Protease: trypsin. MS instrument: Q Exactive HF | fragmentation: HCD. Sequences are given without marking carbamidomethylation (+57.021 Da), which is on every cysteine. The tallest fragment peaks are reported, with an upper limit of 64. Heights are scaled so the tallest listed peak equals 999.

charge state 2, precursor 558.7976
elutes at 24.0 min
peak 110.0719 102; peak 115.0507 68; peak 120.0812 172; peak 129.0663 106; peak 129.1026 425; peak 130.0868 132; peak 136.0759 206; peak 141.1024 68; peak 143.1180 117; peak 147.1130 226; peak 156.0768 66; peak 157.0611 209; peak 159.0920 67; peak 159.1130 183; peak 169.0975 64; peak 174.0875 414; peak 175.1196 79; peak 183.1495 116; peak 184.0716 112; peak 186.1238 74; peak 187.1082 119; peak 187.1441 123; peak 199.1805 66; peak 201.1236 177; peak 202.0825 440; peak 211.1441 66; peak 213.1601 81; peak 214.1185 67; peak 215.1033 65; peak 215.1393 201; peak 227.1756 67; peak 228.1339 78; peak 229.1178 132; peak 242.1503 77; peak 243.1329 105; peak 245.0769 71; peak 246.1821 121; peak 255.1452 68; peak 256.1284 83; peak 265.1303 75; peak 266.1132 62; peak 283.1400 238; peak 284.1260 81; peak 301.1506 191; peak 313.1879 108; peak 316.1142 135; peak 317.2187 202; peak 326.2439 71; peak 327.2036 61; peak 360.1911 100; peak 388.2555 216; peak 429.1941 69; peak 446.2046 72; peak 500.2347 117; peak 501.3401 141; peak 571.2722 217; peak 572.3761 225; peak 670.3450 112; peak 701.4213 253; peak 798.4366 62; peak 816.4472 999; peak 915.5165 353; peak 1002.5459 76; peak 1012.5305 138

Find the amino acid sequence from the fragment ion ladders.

The uncharged mass of the precursor at m/z 558.7976 (2+) is 1115.581 Da.

Here is the y series, read from the C-terminus and starting from water plus a proton (19.018):
y1 147.1130: +128.0952 = K
y2 246.1821: +99.0691 = V
y3 317.2187: +71.0366 = A
y4 388.2555: +71.0368 = A
y5 501.3401: +113.0846 = L/I
y6 572.3761: +71.0360 = A
y7 701.4213: +129.0452 = E
y8 816.4472: +115.0259 = D
y9 915.5165: +99.0693 = V
y10 1002.5459: +87.0294 = S
From the final y ion to the whole peptide (MH+): 114.04 = N

b ladder, read from the N-terminal end, beginning with a proton (1.007):
b2 202.0825: +201.0752 = possibly N + S (order not shown)
b3 301.1506: +99.0681 = V

Sequence matched: NSVDEALAAVK (theoretical mass 1115.582 Da). Note that the steps do not separate L from I.

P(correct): 0.99
Explained peaks: y1 (147.11) | y2 (246.18) | y3 (317.22) | y4 (388.26) | y5 (501.34) | y6 (572.38) | y7 (701.42) | y8 (816.45) | y9 (915.52) | y10 (1002.55) | b2 (202.08) | b3 (301.15) | y1-H2O (129.10) | y1-NH3 (130.09) | y8-H2O (798.44) | b2-H2O (184.07) | b3-H2O (283.14) | b3-NH3 (284.13) | a2 (174.09) | internal SV-CO (159.11) | internal SV-H2O (169.10) | internal SV (187.11) | internal VD (215.10) | internal AAV (242.15) | internal DE (245.08) | internal DEA (316.11) | internal ALAA (327.20)